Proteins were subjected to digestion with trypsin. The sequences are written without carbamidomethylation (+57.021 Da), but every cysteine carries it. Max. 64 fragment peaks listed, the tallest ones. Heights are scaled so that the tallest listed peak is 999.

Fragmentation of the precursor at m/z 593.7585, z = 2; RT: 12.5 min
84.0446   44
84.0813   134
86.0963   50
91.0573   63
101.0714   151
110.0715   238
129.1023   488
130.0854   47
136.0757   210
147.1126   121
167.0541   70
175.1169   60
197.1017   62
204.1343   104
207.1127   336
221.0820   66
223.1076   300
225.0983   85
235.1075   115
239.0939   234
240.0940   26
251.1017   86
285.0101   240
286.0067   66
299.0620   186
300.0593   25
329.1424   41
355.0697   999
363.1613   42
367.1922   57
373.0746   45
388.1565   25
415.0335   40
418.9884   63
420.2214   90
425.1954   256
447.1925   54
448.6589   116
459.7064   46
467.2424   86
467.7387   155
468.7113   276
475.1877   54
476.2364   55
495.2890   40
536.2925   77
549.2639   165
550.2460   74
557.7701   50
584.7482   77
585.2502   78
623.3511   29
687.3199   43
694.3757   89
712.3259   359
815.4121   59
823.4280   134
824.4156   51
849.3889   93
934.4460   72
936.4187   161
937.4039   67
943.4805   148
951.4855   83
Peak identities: 712.3259: y6, 223.1076: a2, 468.7113: y8²⁺, 425.1954: y7²⁺, 110.0715: imm(H), 136.0757: imm(Y), 549.2639: y5, 936.4187: y8, 849.3889: y7, 420.2214: y4, 251.1017: b2, 585.2502: prec-NH3²⁺, 584.7482: prec-H2O²⁺, 550.2460: y9²⁺, 175.1169: y1, 475.1877: b4, 459.7064: y8-H2O²⁺, 84.0446: imm(E-H2O)
Rank 1: SYSHYETGSR (almost certain)
Modifications: none; Theoretical neutral mass: 1185.5051 Da; Precursor mass error: -2.2 ppm; Matched intensity: 33%; Bonds covered: 7 of 9; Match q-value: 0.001; Precursor neutral mass: 1185.502 Da; Residues the ladder does not order: T7-S9